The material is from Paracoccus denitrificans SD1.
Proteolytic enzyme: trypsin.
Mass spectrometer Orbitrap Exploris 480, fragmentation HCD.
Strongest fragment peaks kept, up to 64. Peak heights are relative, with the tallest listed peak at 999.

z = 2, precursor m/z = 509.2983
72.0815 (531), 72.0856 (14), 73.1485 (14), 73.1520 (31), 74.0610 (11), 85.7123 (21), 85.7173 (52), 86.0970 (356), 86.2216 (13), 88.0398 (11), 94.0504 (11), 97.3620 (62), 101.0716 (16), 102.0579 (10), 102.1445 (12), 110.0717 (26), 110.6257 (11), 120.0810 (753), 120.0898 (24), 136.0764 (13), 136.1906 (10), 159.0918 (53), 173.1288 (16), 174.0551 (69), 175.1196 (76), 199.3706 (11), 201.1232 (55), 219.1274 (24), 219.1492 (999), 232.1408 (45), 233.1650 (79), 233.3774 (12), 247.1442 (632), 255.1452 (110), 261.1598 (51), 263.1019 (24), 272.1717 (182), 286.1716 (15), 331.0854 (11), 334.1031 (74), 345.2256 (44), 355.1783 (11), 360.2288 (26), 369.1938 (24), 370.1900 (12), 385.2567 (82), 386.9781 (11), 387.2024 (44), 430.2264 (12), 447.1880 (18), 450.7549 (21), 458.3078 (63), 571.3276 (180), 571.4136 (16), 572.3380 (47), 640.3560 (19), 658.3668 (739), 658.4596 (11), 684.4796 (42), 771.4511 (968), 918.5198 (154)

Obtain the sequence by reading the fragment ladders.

The uncharged mass of the precursor at m/z 509.2983 (2+) is 1016.582 Da.

Series: y; read from: C-terminus; start: water plus a proton (19.018):
y1 175.1196: +156.1018 = R
y2 272.1717: +97.0521 = P
y3 385.2567: +113.0850 = L/I
y5 658.3668: +273.1101 = tentatively S + W, order unknown
y6 771.4511: +113.0843 = L/I
y7 918.5198: +147.0687 = F
Mass difference, last y ion to MH+: 99.07 = V

b series, N-terminal end first, starting from the mass of a proton (1.007):
b2 247.1442: +246.1369 = tentatively F + V, order unknown
b3 360.2288: +113.0846 = L/I

Putting the steps together: VFL[273.1101]LPR. This is not a full sequence. Mass does not tell L from I, so L stands for either.

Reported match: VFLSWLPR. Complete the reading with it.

273.1101 Da is SW, whose residues add up to 273.111.
Peptide mass: 1016.581 Da (calculated).

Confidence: 0.99
Labelled peaks: 72.0815 is Imm-V, 86.0970 is Imm-L/I, 120.0810 is Imm-F, 159.0918 is Imm-W, 173.1288 is LS-CO internal, 175.1196 is y1, 201.1232 is LS internal, 219.1492 is a2, 233.1650 is FL-CO internal, 247.1442 is b2, 255.1452 is y2-NH3, 261.1598 is FL internal, 272.1717 is y2, 286.1716 is y4++, 360.2288 is b3, 369.1938 is LSW-H2O internal, 385.2567 is y3, 387.2024 is LSW internal, 450.7549 is y7-H2O++, 640.3560 is y5-H2O, 658.3668 is y5, 771.4511 is y6, 918.5198 is y7